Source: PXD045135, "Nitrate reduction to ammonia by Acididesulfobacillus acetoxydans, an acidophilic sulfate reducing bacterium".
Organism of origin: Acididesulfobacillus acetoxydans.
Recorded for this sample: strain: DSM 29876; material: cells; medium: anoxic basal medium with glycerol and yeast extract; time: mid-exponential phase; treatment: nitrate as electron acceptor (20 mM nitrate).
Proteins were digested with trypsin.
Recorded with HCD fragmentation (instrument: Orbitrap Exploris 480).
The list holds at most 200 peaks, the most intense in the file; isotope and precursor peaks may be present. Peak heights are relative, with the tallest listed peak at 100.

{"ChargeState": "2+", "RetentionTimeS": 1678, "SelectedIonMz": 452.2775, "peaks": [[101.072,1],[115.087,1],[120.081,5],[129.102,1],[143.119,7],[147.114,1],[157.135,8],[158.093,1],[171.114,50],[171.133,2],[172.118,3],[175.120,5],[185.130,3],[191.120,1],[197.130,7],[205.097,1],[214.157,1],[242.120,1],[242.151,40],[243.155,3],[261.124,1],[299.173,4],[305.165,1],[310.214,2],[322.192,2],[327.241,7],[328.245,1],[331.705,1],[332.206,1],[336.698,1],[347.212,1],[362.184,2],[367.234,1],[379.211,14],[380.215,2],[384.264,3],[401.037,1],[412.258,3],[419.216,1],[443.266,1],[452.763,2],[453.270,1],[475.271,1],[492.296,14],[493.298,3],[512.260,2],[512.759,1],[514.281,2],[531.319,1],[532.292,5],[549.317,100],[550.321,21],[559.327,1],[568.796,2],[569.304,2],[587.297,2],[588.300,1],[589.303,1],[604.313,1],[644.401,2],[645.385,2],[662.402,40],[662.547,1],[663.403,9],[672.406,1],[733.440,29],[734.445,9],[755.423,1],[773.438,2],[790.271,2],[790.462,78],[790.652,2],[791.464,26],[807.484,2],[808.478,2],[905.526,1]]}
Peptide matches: {"LGALGLGFR": 0.99}
Modified residues: none | Calculated mass: 902.5338 Da | Explained intensity: 88% | Cleavages seen: 8 of 8 | Source protein: DNA-directed RNA polymerase subunit alpha (rpoA, A0A8S0W1Z5) | Location: 303-311 | Organism: Acididesulfobacillus acetoxydans | Residues the ladder does not order: none
Ions assigned:
imm. F 120.081
a_2 143.119
internal AL-CO 157.135
y_1-NH3 158.093
b_2 171.114
b_2 13C 172.118
y_1 175.120
internal AL 185.130
internal GF 205.097
a_3 214.157
b_3 242.151
b_3 13C 243.155
internal GALG 299.173
y_2-NH3 305.165
y_2 322.192
y_6^2 331.705
y_6^2 13C 332.206
y_3-NH3 362.184
y_3 379.211
y_3 13C 380.215
a_5 384.264
b_5 412.258
y_4-NH3 475.271
y_4 492.296
y_4 13C 493.298
y_5-NH3 532.292
y_5 549.317
y_5 13C 550.321
y_6 662.402
y_6 13C 663.403
y_7 733.440
y_7 13C 734.445
y_8-NH3 773.438
y_8 790.462
y_8 13C 791.464